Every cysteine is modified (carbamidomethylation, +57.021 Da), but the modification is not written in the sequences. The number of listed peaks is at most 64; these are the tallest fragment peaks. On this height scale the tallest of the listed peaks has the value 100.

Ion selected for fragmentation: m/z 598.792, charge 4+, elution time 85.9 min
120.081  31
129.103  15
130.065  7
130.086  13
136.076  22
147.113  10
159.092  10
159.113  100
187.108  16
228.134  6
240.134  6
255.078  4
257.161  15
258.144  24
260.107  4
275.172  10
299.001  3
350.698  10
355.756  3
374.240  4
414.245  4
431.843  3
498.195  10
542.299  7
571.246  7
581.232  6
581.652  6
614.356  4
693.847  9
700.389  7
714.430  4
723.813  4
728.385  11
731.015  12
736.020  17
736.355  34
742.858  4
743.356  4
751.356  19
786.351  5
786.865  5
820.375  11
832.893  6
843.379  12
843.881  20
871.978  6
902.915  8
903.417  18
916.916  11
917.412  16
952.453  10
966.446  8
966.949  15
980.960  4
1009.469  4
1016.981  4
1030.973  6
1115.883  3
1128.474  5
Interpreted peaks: y1+ +K 147.113, y2+ +Q 275.172, y3+ +V 374.240, y11++ 693.847, y12++ +D 751.356, y13++ +Y 832.893, y17+++ 736.020, b2+ +SV 187.108, b3+ +A 258.144, b4+ +R 414.245, b5+ +Q 542.299, b6+ +W 728.385, y1-H2O+ 129.103, y1-NH3+ 130.086, y2-H2O+ 257.161, y14-H2O++ 916.916, y14-NH3++ 917.412, y15-H2O++ 980.960, b3-H2O+ 240.134, a2+ 159.113, a6+ 700.389, internal VQ 228.134, immonium F 120.081, immonium Y 136.076, immonium W 159.092, y17+++ isotope 736.355
Sequence: SVARQWYDMERTSFNFVQK
Chance of being right: 99%
Modifications: none; Calculated monoisotopic mass: 2391.1430 Da; Intensity explained: 65%; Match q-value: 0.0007; From protein: E3 ubiquitin-protein ligase (LOC113497797, A0A7E5VYB1); Protein's organism: Trichoplusia ni; Residues whose order the peaks leave open: S1-V2, M9-F16

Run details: Species: Trichoplusia ni. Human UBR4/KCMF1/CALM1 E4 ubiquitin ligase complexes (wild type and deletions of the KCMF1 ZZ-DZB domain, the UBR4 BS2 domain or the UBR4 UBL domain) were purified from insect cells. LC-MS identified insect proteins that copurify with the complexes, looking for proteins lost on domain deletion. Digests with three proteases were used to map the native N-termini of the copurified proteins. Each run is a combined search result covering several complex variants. Sample details: strain: High Five cells; material: purified recombinant human UBR4/KCMF1/CALM1 complex with copurified insect proteins; extract: HisTrap affinity and size-exclusion purification. For digestion, trypsin was used. Setup: Orbitrap Exploris 480, HCD.